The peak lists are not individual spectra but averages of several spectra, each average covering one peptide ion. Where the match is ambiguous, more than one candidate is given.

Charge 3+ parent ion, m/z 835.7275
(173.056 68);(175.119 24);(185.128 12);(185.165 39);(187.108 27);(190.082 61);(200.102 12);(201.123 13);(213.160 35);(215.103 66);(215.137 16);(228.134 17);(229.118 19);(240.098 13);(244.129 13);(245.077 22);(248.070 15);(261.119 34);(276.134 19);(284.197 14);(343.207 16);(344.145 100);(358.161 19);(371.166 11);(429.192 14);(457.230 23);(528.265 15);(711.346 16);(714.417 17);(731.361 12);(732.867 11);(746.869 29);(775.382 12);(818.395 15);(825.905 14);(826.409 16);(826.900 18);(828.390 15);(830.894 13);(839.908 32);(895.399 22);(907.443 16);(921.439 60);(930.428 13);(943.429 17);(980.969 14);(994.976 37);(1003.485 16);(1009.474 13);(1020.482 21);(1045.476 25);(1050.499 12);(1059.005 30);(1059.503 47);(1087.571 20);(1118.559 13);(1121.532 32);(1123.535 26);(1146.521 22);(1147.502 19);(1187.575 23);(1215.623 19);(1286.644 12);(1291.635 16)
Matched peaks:
b3: 344.145
y2-NH3: 173.056
b2: 215.103
y2: 190.082
b16^2+: 921.439
b18^2+ 13C: 1059.503
b17^2+: 994.976
y3: 261.119
b15^2+: 839.908
b18^2+: 1059.005
b14^2+: 746.869
a2: 187.108
b4: 457.230
b11: 1187.575
internal DE: 245.077
internal DEI: 358.161
internal FQ: 276.134
b13^2+: 711.346
b5: 528.265
internal DEIA: 429.192
b15-H2O^2+: 830.894
internal DK: 244.129
y16-NH3^2+: 930.428
internal QA: 200.102
b18-NH3^2+: 1050.499
internal IA: 185.128
y4-H2O: 371.166
Possible peptides: {"VDEIATDVDKTPHAWYFQQAGN": "confident, 99%"}
Calculated monoisotopic mass: 2504.1608 Da
Cleavages seen: 13 of 21
Organism: Escherichia coli

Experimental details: Species: Escherichia coli. MS/MS fragmentation: HCD.